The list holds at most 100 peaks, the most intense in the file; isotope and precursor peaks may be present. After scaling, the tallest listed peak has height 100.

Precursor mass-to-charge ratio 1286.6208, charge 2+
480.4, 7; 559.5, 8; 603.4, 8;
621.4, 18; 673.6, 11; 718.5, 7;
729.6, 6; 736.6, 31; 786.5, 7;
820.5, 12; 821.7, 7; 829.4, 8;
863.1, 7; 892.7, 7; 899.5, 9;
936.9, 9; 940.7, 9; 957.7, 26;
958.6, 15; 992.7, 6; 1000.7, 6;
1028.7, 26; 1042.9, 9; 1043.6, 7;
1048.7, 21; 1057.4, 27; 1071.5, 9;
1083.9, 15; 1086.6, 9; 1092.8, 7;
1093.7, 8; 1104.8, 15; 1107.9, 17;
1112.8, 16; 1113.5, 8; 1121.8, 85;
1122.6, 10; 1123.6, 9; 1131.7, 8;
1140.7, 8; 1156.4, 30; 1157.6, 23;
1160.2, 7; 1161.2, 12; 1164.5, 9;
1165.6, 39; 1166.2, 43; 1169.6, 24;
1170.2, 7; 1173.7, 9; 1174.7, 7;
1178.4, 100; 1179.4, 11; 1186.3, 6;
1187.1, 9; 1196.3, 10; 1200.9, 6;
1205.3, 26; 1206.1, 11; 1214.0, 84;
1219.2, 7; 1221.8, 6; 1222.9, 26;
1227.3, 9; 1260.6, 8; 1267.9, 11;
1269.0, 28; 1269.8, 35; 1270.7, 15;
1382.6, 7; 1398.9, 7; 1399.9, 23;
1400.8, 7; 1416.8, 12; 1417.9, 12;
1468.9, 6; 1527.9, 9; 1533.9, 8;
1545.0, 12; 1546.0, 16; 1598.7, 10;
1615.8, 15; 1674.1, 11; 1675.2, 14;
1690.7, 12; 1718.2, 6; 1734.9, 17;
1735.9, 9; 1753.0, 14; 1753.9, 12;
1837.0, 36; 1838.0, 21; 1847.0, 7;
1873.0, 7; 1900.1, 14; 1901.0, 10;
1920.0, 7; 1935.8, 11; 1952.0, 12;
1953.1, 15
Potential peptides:
- LEGAHLDYEKENSEHFNVEIAK (99%)
Formula: C113H170N30O39
Intensity explained: 55%
Backbone bonds with an ion: 15 of 21
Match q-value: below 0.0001
Neutral mass: 2571.227 Da
Residues the ladder does not order: L1-E2, G3-L6, E11-N12, V18-E19
Identified fragments: 559.5 -> y5, 673.6 -> y6, 820.5 -> y7, 957.7 -> y8, 1086.6 -> y9, 1173.7 -> y10, 1416.8 -> y12, 1545.0 -> y13, 1674.1 -> y14, 1837.0 -> y15, 1952.0 -> y16, 1165.6 -> y20 2+, 621.4 -> b6, 736.6 -> b7, 899.5 -> b8, 1028.7 -> b9, 1615.8 -> b14, 1753.0 -> b15, 1900.1 -> b16, 1121.8 -> b19 2+, 1178.4 -> b20 2+, 1214.0 -> b21 2+, 940.7 -> y8-NH3, 1269.8 -> y11-H2O, 1398.9 -> y12-H2O, 1527.9 -> y13-NH3, 1092.8 -> y18-H2O 2+, 603.4 -> b6-H2O, 718.5 -> b7-H2O, 1382.6 -> b12-NH3, 1468.9 -> b13-H2O, 1598.7 -> b14-NH3, 1734.9 -> b15-H2O, 480.4 -> a5, 1000.7 -> a9, 821.7 -> y7 isotope, 958.6 -> y8 isotope, 1174.7 -> y10 isotope, 1417.9 -> y12 isotope, 1675.2 -> y14 isotope, 1753.9 -> b15 isotope, 1838.0 -> y15 isotope, 1901.0 -> b16 isotope, 1953.1 -> y16 isotope

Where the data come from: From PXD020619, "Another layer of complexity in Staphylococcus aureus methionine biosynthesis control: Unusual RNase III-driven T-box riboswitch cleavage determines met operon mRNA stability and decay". Sampled organism(s): Staphylococcus aureus subsp. aureus str. Newman. The proteins underwent trypsin digestion. How were the ions fragmented? By CID. MS2 resolution: low (0.5 m/z tolerance).